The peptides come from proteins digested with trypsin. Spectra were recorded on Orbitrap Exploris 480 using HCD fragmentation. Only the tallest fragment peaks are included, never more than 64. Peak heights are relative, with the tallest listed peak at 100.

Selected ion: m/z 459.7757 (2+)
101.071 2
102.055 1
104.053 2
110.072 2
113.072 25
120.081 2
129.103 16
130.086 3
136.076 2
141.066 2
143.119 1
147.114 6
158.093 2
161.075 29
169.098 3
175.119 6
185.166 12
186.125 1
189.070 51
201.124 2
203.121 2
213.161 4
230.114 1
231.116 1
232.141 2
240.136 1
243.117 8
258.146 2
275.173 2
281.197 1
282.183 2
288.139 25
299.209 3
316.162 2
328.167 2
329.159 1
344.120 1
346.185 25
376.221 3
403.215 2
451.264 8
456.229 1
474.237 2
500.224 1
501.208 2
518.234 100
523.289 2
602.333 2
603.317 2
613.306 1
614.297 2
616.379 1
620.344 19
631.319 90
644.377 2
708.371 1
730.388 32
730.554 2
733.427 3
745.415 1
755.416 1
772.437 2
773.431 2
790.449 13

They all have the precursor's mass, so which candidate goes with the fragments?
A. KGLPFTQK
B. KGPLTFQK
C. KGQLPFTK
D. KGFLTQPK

A
In terms of matched b and y ions, the counts are 11 for A, 8 for B, 5 for C and 5 for D.

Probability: 99%
Explained peaks: 147.11: y1+ | 275.17: y2+ | 376.22: y3+ | 523.29: y4+ | 620.34: y5+ | 733.43: y6+ | 790.45: y7+ | 186.13: b2+ | 299.21: b3+ | 644.38: b6+ | 772.44: b7+ | 129.10: y1-H2O+ | 130.09: y1-NH3+ | 258.15: y2-NH3+ | 602.33: y5-H2O+ | 603.32: y5-NH3+ | 169.10: b2-NH3+ | 281.20: b3-H2O+ | 282.18: b3-NH3+ | 755.42: b7-NH3+ | 451.26: prec-NH3++ | 101.07: imm Q | 120.08: imm F
Likely interfering peptide: GMVLGDNGR [z=2] - 175.12: y1+ | 189.07: b2+ | 232.14: y2+ | 288.14: b3+ | 346.19: y3+ | 518.23: y5+ | 631.32: y6+ | 730.39: y7+